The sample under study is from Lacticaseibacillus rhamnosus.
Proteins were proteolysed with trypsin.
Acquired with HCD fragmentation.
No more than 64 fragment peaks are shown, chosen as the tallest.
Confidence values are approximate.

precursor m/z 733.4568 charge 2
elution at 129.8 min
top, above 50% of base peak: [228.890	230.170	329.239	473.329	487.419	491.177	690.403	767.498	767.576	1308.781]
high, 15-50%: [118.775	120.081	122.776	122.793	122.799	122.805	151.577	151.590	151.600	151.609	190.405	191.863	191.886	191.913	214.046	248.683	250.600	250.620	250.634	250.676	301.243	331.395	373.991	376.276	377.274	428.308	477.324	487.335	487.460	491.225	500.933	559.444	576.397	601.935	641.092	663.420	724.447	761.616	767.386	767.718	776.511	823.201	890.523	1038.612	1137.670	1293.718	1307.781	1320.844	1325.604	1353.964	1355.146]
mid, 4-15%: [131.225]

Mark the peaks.
- y1 +K(+229.16), 376.28
- y2 +T, 477.32
- y3 +V, 576.40
- y4 +S, 663.42
- y5 +L, 776.51
- y7 +FD, 1038.61
- y8 +V, 1137.67
- b1 +(+229.16)-V, 329.24
- b2 +V, 428.31
- b4 +FD, 690.40
- b6 +LS, 890.52
- a1, 301.24
- precursor-H2O^2+, 724.45
- imm(F), 120.08
- whole tag, 230.17

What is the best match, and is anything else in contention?
(+229.16)-VVFDLSVTK(+229.16), 0.99